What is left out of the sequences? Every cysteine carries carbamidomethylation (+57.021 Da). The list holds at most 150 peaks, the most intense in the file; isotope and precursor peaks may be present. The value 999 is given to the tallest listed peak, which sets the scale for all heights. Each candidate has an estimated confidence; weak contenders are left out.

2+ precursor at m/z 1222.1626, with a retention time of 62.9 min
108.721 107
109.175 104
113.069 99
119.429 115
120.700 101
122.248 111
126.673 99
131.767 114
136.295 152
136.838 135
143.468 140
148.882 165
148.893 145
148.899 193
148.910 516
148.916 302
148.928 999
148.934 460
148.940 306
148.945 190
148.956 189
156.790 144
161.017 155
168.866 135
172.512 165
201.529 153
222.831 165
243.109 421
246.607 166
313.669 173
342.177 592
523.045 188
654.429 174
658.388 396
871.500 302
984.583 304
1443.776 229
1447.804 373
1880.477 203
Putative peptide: VGGQVNSLELSFDIINVGNLLNK
P(correct): 0.60
Close rivals: -
Measured neutral mass: 2442.311 Da
Peak identities:
658.388 → y6
871.500 → y8
984.583 → y9
342.177 → b4

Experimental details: Sample species: Prevotella intermedia ATCC 25611 = DSM 20706. Conditions of this sample: strain: ATCC 25611. Digestion enzyme: trypsin. The data come from Orbitrap Fusion Lumos.